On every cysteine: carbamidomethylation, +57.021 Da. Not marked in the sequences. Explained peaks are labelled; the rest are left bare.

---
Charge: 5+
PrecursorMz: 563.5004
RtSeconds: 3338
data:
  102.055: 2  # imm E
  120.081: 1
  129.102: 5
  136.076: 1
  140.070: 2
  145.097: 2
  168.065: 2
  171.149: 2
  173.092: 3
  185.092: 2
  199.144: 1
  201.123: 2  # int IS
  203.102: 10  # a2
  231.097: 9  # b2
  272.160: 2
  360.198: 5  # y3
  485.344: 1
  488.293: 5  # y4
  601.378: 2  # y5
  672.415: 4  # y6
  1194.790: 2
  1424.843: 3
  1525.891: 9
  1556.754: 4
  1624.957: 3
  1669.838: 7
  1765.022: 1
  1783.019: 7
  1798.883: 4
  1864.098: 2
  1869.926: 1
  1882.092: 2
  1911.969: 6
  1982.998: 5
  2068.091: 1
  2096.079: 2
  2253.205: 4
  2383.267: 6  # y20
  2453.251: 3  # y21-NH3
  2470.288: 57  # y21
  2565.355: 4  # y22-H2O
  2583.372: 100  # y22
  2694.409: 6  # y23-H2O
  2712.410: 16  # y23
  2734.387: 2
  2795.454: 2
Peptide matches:
* TEISEMNRNINRLQAEIEALKGQR (probable)
Mods: none; Molecular formula: C116H201N39O40S; Matched intensity: 72%; Backbone bonds with an ion: 8 of 23; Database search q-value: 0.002; From protein: Keratin, type II cytoskeletal 8 (Krt8, P11679); Location: 311-334; Species: Mus musculus

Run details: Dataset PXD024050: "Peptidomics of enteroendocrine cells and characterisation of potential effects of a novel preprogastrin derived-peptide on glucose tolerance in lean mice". This one is from Mus musculus. The analysis was done without digesting the sample with a protease. Mass spectrometer: Q Exactive.